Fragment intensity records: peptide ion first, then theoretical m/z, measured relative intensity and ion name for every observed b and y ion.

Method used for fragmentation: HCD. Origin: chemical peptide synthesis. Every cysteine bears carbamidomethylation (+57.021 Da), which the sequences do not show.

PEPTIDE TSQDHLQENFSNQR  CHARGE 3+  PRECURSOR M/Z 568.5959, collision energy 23
m/z 1053.46 intensiteit 0.120 b9
m/z 939.42 intensiteit 0.144 b8
m/z 894.41 intensiteit 0.199 y7
m/z 810.37 intensiteit 0.140 b7
m/z 801.87 intensiteit 0.274 y13 2+
m/z 765.36 intensiteit 0.242 y6
m/z 758.35 intensiteit 0.540 y12 2+
m/z 694.32 intensiteit 0.137 y11 2+
m/z 682.32 intensiteit 0.063 b6
m/z 651.32 intensiteit 0.505 y5
m/z 600.77 intensiteit 0.244 b10 2+
m/z 527.23 intensiteit 0.321 b9 2+
m/z 504.25 intensiteit 1.000 y4
m/z 470.21 intensiteit 0.136 b8 2+
m/z 447.71 intensiteit 0.077 y7 2+
m/z 417.22 intensiteit 0.286 y3
m/z 405.69 intensiteit 0.120 b7 2+
m/z 383.19 intensiteit 0.106 y6 2+
m/z 326.16 intensiteit 0.155 y5 2+
m/z 303.18 intensiteit 0.083 y2
m/z 189.09 intensiteit 0.302 b2
m/z 175.12 intensiteit 0.028 y1

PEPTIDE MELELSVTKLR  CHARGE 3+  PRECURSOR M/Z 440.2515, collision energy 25
m/z 945.57 intensiteit 0.061 y8
m/z 816.53 intensiteit 0.168 y7
m/z 703.45 intensiteit 0.226 y6
m/z 703.33 intensiteit 0.009 b6
m/z 616.41 intensiteit 0.084 y5
m/z 616.30 intensiteit 0.005 b5
m/z 594.35 intensiteit 0.647 y10 2+
m/z 529.83 intensiteit 1.000 y9 2+
m/z 517.35 intensiteit 0.175 y4
m/z 503.22 intensiteit 0.017 b4
m/z 473.29 intensiteit 0.207 y8 2+
m/z 416.30 intensiteit 0.044 y3
m/z 408.77 intensiteit 0.199 y7 2+
m/z 374.17 intensiteit 0.022 b3
m/z 352.23 intensiteit 0.056 y6 2+
m/z 308.71 intensiteit 0.016 y5 2+
m/z 288.20 intensiteit 0.029 y2
m/z 261.09 intensiteit 0.284 b2
m/z 259.18 intensiteit 0.028 y4 2+
m/z 208.65 intensiteit 0.003 y3 2+
m/z 175.12 intensiteit 0.030 y1

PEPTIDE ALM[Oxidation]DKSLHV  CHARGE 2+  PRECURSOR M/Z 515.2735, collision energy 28
m/z 845.42 intensiteit 0.850 y7
m/z 775.40 intensiteit 0.328 b7
m/z 698.38 intensiteit 0.483 y6
m/z 583.36 intensiteit 0.180 y5
m/z 479.75 intensiteit 0.633 y8 2+
m/z 456.73 intensiteit 0.787 b8 2+
m/z 455.26 intensiteit 0.266 y4
m/z 423.21 intensiteit 0.884 y7 2+
m/z 255.15 intensiteit 0.863 y2
m/z 228.13 intensiteit 0.164 y4 2+
m/z 185.13 intensiteit 1.000 b2
m/z 118.09 intensiteit 0.312 y1

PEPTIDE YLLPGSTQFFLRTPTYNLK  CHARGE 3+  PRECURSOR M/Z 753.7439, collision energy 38
m/z 1527.83 intensiteit 0.037 y12
m/z 1399.77 intensiteit 0.131 y11
m/z 1252.70 intensiteit 0.104 y10
m/z 1105.64 intensiteit 0.043 y9
m/z 992.55 intensiteit 0.124 y8
m/z 935.50 intensiteit 0.166 y16 2+
m/z 886.97 intensiteit 0.124 y15 2+
m/z 735.40 intensiteit 0.168 y6
m/z 700.39 intensiteit 0.082 y11 2+
m/z 537.30 intensiteit 0.047 y4
m/z 374.24 intensiteit 0.167 y3
m/z 277.15 intensiteit 1.000 b2
m/z 260.20 intensiteit 0.246 y2
m/z 147.11 intensiteit 0.403 y1

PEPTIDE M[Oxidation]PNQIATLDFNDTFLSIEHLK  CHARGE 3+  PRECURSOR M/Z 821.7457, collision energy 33
m/z 1316.68 intensiteit 0.214 y11
m/z 1202.64 intensiteit 0.280 y10
m/z 1147.55 intensiteit 0.034 b10
m/z 1087.61 intensiteit 0.265 y9
m/z 1000.48 intensiteit 0.480 b9
m/z 986.57 intensiteit 0.540 y8
m/z 885.45 intensiteit 0.116 b8
m/z 839.50 intensiteit 0.786 y7
m/z 772.37 intensiteit 0.232 b7
m/z 726.41 intensiteit 1.000 y6
m/z 671.32 intensiteit 0.333 b6
m/z 639.38 intensiteit 0.241 y5
m/z 600.28 intensiteit 0.411 b5
m/z 544.31 intensiteit 0.040 y9 2+
m/z 526.30 intensiteit 0.373 y4
m/z 487.20 intensiteit 0.330 b4
m/z 397.26 intensiteit 0.507 y3
m/z 359.14 intensiteit 0.132 b3
m/z 260.20 intensiteit 0.150 y2
m/z 245.10 intensiteit 0.146 b2
m/z 147.11 intensiteit 0.105 y1

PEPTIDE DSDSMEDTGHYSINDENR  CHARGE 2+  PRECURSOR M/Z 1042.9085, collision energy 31
m/z 1910.70 intensiteit 0.026 b17
m/z 1680.69 intensiteit 0.075 y14
m/z 1667.61 intensiteit 0.034 b15
m/z 1552.59 intensiteit 0.050 b14
m/z 1549.65 intensiteit 0.222 y13
m/z 1438.54 intensiteit 0.030 b13
m/z 1420.61 intensiteit 0.324 y12
m/z 1325.46 intensiteit 0.072 b12
m/z 1305.58 intensiteit 0.382 y11
m/z 1238.43 intensiteit 0.166 b11
m/z 1204.53 intensiteit 0.573 y10
m/z 1147.51 intensiteit 0.421 y9
m/z 1075.36 intensiteit 0.308 b10
m/z 1010.45 intensiteit 1.000 y8
m/z 985.40 intensiteit 0.133 y17 2+
m/z 941.88 intensiteit 0.052 y16 2+
m/z 938.30 intensiteit 0.058 b9
m/z 884.37 intensiteit 0.302 y15 2+
m/z 881.28 intensiteit 0.048 b8
m/z 847.39 intensiteit 0.967 y7
m/z 840.85 intensiteit 0.110 y14 2+
m/z 780.24 intensiteit 0.075 b7
m/z 775.33 intensiteit 0.120 y13 2+
m/z 760.36 intensiteit 0.280 y6
m/z 710.81 intensiteit 0.145 y12 2+
m/z 665.21 intensiteit 0.072 b6
m/z 653.29 intensiteit 0.178 y11 2+
m/z 647.27 intensiteit 0.479 y5
m/z 602.77 intensiteit 0.046 y10 2+
m/z 574.26 intensiteit 0.147 y9 2+
m/z 536.17 intensiteit 0.086 b5
m/z 533.23 intensiteit 0.201 y4
m/z 418.20 intensiteit 0.485 y3
m/z 405.13 intensiteit 0.279 b4
m/z 318.09 intensiteit 0.145 b3
m/z 289.16 intensiteit 0.378 y2
m/z 203.07 intensiteit 0.153 b2
m/z 175.12 intensiteit 0.193 y1

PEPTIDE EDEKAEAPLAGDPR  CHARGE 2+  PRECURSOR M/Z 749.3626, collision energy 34
m/z 1226.55 intensiteit 0.015 b12
m/z 1124.61 intensiteit 0.007 y11
m/z 996.51 intensiteit 0.092 y10
m/z 983.47 intensiteit 0.003 b9
m/z 925.47 intensiteit 0.067 y9
m/z 796.43 intensiteit 0.071 y8
m/z 773.33 intensiteit 0.023 b7
m/z 725.39 intensiteit 0.119 y7
m/z 702.29 intensiteit 0.025 b6
m/z 628.34 intensiteit 0.004 y6
m/z 573.25 intensiteit 0.042 b5
m/z 515.26 intensiteit 0.007 y5
m/z 502.21 intensiteit 0.007 b4
m/z 444.22 intensiteit 0.011 y4
m/z 374.12 intensiteit 0.018 b3
m/z 272.17 intensiteit 1.000 y2
m/z 245.08 intensiteit 0.039 b2
m/z 175.12 intensiteit 0.090 y1

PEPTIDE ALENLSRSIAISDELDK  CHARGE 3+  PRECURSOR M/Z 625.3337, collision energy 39
m/z 1333.70 intensiteit 0.022 y12
m/z 1090.56 intensiteit 0.039 y10
m/z 1055.58 intensiteit 0.138 b10
m/z 984.55 intensiteit 0.219 b9
m/z 890.45 intensiteit 0.339 y8
m/z 871.46 intensiteit 0.473 b8
m/z 845.44 intensiteit 0.243 y15 2+
m/z 819.41 intensiteit 0.240 y7
m/z 784.43 intensiteit 0.112 b7
m/z 780.92 intensiteit 0.201 y14 2+
m/z 750.39 intensiteit 0.016 b14 2+
m/z 723.89 intensiteit 0.096 y13 2+
m/z 706.33 intensiteit 0.663 y6
m/z 667.35 intensiteit 0.163 y12 2+
m/z 623.84 intensiteit 0.029 y11 2+
m/z 619.29 intensiteit 0.188 y5
m/z 541.30 intensiteit 0.054 b5
m/z 528.30 intensiteit 0.014 b10 2+
m/z 504.27 intensiteit 0.342 y4
m/z 492.78 intensiteit 0.013 b9 2+
m/z 436.24 intensiteit 0.040 b8 2+
m/z 428.21 intensiteit 0.049 b4
m/z 392.72 intensiteit 0.039 b7 2+
m/z 375.22 intensiteit 0.419 y3
m/z 314.17 intensiteit 0.068 b3
m/z 262.14 intensiteit 1.000 y2
m/z 185.13 intensiteit 0.801 b2
m/z 147.11 intensiteit 0.620 y1

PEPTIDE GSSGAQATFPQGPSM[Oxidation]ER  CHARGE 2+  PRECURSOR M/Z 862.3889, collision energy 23
m/z 1549.66 intensiteit 0.005 b16
m/z 1364.63 intensiteit 0.038 y12
m/z 1273.58 intensiteit 0.005 b14
m/z 1236.57 intensiteit 0.152 y11
m/z 1165.53 intensiteit 0.215 y10
m/z 1089.50 intensiteit 0.031 b12
m/z 1064.48 intensiteit 0.241 y9
m/z 1032.47 intensiteit 0.073 b11
m/z 917.41 intensiteit 1.000 y8
m/z 904.42 intensiteit 0.006 b10
m/z 820.36 intensiteit 0.019 y7
m/z 807.36 intensiteit 0.320 b9
m/z 790.36 intensiteit 0.137 y15 2+
m/z 746.85 intensiteit 0.023 y14 2+
m/z 718.34 intensiteit 0.027 y13 2+
m/z 692.30 intensiteit 0.145 y6
m/z 682.82 intensiteit 0.062 y12 2+
m/z 660.29 intensiteit 0.131 b8
m/z 635.28 intensiteit 0.058 y5
m/z 559.25 intensiteit 0.115 b7
m/z 532.75 intensiteit 0.005 y9 2+
m/z 488.21 intensiteit 0.065 b6
m/z 451.20 intensiteit 0.012 y3
m/z 360.15 intensiteit 0.027 b5
m/z 304.16 intensiteit 0.020 y2
m/z 175.12 intensiteit 0.018 y1